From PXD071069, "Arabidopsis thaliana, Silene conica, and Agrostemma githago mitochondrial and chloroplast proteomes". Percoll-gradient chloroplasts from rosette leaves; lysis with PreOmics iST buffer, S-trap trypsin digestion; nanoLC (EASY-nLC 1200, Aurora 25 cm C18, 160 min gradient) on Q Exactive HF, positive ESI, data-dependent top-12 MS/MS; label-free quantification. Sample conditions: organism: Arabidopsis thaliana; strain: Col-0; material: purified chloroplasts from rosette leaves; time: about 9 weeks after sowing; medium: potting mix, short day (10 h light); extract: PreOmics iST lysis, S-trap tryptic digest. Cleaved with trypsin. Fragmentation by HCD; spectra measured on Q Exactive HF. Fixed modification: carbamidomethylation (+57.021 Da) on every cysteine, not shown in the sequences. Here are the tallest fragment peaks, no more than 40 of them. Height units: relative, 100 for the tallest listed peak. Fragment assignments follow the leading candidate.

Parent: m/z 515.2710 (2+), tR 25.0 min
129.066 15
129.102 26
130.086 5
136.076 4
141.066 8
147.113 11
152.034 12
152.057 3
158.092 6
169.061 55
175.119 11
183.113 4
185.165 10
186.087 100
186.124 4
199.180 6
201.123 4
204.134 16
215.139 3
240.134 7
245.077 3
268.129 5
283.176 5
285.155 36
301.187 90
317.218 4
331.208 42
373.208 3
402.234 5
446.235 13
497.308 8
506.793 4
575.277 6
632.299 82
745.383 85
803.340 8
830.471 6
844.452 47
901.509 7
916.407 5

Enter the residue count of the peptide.
Residue count: 10.

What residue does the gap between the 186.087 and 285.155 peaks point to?
A difference of 99.068 is observed; it matches valine (V), residue mass 99.068.

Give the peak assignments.
186.087 → b2
745.383 → y7
632.299 → y6
169.061 → b2-NH3
844.452 → y8
331.208 → y3
285.155 → b3
446.235 → y4
175.119 → y1
158.092 → a2
575.277 → y5
268.129 → b3-NH3
245.077 → internal ED

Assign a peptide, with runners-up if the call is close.
1. GQVIGEDGVR - high, 99%

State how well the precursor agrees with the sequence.
The expected m/z is 515.2698, making the error +2.3 ppm.

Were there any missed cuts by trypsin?
The peptide contains none.